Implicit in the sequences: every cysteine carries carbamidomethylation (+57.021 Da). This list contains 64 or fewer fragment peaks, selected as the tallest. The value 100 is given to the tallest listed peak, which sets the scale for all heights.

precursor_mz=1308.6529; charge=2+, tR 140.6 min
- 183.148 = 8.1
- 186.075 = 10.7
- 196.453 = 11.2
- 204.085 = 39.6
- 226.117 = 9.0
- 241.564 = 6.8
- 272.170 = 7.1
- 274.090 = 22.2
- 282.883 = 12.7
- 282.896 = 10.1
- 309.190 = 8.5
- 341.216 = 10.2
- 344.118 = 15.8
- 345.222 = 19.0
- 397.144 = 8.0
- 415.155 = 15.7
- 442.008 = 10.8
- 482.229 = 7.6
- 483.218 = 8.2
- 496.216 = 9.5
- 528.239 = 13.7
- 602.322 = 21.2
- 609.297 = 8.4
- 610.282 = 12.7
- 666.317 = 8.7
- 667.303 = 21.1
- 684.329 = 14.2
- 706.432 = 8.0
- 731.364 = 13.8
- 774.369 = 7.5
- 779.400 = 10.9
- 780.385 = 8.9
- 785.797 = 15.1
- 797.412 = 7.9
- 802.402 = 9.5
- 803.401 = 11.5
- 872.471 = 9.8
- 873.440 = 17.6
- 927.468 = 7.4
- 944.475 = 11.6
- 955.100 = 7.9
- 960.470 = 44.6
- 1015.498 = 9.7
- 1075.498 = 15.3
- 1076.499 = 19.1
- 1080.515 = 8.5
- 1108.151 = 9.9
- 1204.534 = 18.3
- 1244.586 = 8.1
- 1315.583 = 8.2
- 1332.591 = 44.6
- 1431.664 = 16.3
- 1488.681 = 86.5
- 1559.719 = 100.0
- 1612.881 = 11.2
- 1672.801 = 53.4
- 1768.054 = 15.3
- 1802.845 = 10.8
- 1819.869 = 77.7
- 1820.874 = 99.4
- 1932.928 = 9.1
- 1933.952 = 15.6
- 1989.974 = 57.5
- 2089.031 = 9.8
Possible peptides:
1. LAGGNDVGIFIAGVQEDSAAEQEGLR (very strong)
PTMs: none
Calculated monoisotopic mass: 2615.2827 Da
Matched intensity: 72%
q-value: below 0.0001
From protein: Tight junction protein 2a (zona occludens 2) (TJP2, A0A671XIC6)
Protein positions: 650-675
Protein's organism: Sparus aurata
Neutral mass: 2615.291 Da
Order not fixed by the main ion series: L1-D6, Q22-E23, G24-R26
Fragment annotation:
- 345.222: y3
- 602.322: y5
- 731.364: y6
- 802.402: y7
- 873.440: y8
- 960.470: y9
- 1075.498: y10
- 1204.534: y11
- 1332.591: y12
- 1431.664: y13
- 1488.681: y14
- 1559.719: y15
- 1672.801: y16
- 1819.869: y17
- 1932.928: y18
- 1989.974: y19
- 2089.031: y20
- 528.239: b6
- 684.329: b8
- 797.412: b9
- 944.475: b10
- 1315.583: y12-NH3
- 1802.845: y17-NH3
- 609.297: b7-H2O
- 610.282: b7-NH3
- 666.317: b8-H2O
- 667.303: b8-NH3
- 779.400: b9-H2O
- 780.385: b9-NH3
- 341.216: internal IAGV
- 344.118: internal GGND
- 1076.499: y10 M+1
- 1820.874: y17 M+1

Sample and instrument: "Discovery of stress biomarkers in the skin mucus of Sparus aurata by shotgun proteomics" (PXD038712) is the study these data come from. Organism(s): Sparus aurata. Recorded for this sample: material: skin mucus; treatment: hypoxia. Proteins were subjected to digestion with trypsin. Tandem mass spectra were obtained on Q Exactive.